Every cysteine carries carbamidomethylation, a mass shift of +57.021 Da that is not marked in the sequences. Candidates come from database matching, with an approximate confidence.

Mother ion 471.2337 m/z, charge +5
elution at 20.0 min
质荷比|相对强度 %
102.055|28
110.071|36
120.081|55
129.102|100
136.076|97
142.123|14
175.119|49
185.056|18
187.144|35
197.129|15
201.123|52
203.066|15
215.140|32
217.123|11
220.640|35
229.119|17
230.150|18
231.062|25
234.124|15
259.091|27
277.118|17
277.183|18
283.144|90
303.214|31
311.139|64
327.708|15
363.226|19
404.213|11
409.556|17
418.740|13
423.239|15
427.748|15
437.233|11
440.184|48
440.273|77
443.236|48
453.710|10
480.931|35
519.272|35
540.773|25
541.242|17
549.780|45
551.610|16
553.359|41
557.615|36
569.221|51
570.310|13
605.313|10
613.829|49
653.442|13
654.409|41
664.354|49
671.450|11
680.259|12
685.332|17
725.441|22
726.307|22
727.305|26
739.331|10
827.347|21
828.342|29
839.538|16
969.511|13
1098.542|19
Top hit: YFEEIDDLTKEDEATIHKR (0.99)
Elemental formula: C103H158N26O37
Theoretical neutral mass: 2351.1281 Da
Precursor mass error: +1.7 ppm
Backbone bonds with an ion: 17 of 18
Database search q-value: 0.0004
Organism: Saccharomyces cerevisiae
Ions assigned:
- 175.119: y1
- 303.214: y2
- 440.273: y3
- 220.640: y3 2+
- 553.359: y4
- 277.183: y4 2+
- 654.409: y5
- 327.708: y5 2+
- 725.441: y6
- 363.226: y6 2+
- 427.748: y7 2+
- 969.511: y8
- 1098.542: y9
- 549.780: y9 2+
- 613.829: y10 2+
- 409.556: y10 3+
- 664.354: y11 2+
- 443.236: y11 3+
- 480.931: y12 3+
- 519.272: y13 3+
- 557.615: y14 3+
- 311.139: b2
- 440.184: b3
- 569.221: b4
- 423.239: y3-NH3
- 418.740: y7-H2O 2+
- 540.773: y9-H2O 2+
- 605.313: y10-NH3 2+
- 283.144: a2
- 187.144: internal-LT-CO
- 197.129: internal-LT-H2O
- 201.123: internal-ID-CO
- 203.066: internal-DD-CO
- 215.140: internal-LT
- 229.119: internal-ID
- 230.150: internal-TK
- 231.062: internal-DD
- 259.091: internal-EE
- 277.118: internal-FE
- 102.055: imm. E
- 110.071: imm. H
- 120.081: imm. F
- 136.076: imm. Y

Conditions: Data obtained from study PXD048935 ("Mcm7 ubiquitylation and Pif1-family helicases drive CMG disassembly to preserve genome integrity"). Material from Saccharomyces cerevisiae was analysed. Sample conditions: strain: W303 background; material: cell extract immunoprecipitate; time: mid S-phase; extract: IgG immunoprecipitation, gel lane cut into 40 slices. The digestion used trypsin. Instrument for these spectra: Orbitrap Exploris 480.